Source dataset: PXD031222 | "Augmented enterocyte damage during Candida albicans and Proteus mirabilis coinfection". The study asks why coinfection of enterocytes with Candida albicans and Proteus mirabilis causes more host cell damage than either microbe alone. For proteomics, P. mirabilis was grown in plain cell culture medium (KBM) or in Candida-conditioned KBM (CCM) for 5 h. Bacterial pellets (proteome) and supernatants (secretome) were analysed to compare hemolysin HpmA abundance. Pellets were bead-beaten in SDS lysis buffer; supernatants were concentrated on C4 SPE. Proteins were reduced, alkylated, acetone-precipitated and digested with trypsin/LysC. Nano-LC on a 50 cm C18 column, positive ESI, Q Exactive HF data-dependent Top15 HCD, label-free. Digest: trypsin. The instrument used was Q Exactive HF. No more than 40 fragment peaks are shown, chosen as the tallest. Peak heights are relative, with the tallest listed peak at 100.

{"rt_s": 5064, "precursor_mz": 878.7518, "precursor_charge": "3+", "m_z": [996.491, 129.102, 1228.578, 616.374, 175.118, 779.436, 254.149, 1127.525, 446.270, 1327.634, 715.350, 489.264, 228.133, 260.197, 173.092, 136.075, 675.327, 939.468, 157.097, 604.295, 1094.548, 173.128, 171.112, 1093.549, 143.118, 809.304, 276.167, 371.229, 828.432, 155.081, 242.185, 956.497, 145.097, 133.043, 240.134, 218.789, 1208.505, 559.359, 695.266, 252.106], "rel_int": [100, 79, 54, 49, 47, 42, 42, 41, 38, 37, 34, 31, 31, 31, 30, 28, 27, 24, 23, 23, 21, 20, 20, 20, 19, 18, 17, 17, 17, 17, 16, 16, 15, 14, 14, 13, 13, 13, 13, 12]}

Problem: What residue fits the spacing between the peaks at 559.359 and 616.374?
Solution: Spacing 57.015 -> glycine (G), residue mass 57.021.

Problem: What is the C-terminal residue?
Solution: Arginine (R).

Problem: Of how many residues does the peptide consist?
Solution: Peptide length = 24 residues.

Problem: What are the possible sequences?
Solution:
#1 ATVQNEEGHNQVVTMGC[Carbamidomethyl]YGIGITR: 99%

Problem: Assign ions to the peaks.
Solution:
133.043 C(cam) immonium
136.075 Y immonium
143.118 int(GI-CO)
145.097 a2
155.081 b2-H2O
171.112 int(GI)
173.092 b2
175.118 y1
228.133 int(VQ)
252.106 int(HN)
254.149 b3-H2O
276.167 y2
446.270 y4
559.359 y5
616.374 y6
779.436 y7
939.468 y8
996.491 y9
1127.525 y10
1228.578 y11
1327.634 y12

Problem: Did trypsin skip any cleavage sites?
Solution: Missed cleavages: none.

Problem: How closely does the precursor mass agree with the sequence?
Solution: Theoretical m/z 878.7515; mass error +0.4 ppm.